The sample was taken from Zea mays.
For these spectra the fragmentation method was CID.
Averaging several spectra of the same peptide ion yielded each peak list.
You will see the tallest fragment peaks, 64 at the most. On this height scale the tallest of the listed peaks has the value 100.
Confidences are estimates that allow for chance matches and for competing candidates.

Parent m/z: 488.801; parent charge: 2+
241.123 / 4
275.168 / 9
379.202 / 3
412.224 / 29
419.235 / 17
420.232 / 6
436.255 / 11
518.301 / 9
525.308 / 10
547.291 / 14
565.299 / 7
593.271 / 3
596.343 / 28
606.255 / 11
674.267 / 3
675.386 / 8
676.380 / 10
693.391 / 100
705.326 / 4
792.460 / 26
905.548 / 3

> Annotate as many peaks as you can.
y6 at 693.39, y3 at 412.22, y5 at 596.34, y7 at 792.46, internal PALH at 419.24, internal PALHQ at 547.29, y4 at 525.31, y6-NH3 at 676.38, y2 at 275.17, internal PALH iso1 at 420.23, y8 at 905.55, internal LHQ at 379.20

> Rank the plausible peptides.
AIVPALHQK
Probability correct: 0.99

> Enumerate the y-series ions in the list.
y2, y3, y4, y5, y6, y7 and y8.

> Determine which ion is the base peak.
Assignment for m/z 693.391: y6, i.e. the last 6 residues (PALHQK), charge 1+.

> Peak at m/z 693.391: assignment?
The peak at m/z 693.391 is assigned to y6, which represents the last 6 residues (PALHQK), charge 1+.